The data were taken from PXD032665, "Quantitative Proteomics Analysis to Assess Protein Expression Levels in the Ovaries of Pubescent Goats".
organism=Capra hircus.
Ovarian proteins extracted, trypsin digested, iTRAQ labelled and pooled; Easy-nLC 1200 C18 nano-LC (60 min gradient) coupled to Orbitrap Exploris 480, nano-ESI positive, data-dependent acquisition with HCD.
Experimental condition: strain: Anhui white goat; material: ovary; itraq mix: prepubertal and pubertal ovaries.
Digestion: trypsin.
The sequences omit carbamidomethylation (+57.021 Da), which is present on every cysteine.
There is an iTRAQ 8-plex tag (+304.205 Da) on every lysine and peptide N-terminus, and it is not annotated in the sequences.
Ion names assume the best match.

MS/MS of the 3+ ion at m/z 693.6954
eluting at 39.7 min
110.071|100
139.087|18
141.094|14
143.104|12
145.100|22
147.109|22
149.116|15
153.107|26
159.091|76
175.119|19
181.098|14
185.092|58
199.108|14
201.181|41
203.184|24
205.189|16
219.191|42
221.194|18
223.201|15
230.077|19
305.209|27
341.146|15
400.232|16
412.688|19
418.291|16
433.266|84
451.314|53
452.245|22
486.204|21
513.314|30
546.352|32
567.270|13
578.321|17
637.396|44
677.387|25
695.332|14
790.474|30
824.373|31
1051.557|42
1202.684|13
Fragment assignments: 451.314 y1; 637.396 y2; 452.245 b1; 567.270 b2; 695.332 b3; 824.373 b4; 159.091 immonium W; 305.209 cleaved tag
Ranking: {"M[+15.9949]DQEM[+15.9949]ATSLVWK": 0.99}
Mods: oxidation on M1 and oxidation on M5
Elemental formula: C76[13C]14H147N21[15N]2O28S2
Monoisotopic mass: 2078.0638 Da
Error: +0.3 ppm
Explained intensity: 24%
Backbone bonds with an ion: 6 of 11
Neutral mass: 2078.064 Da
Stretches of unproven order: M5-V10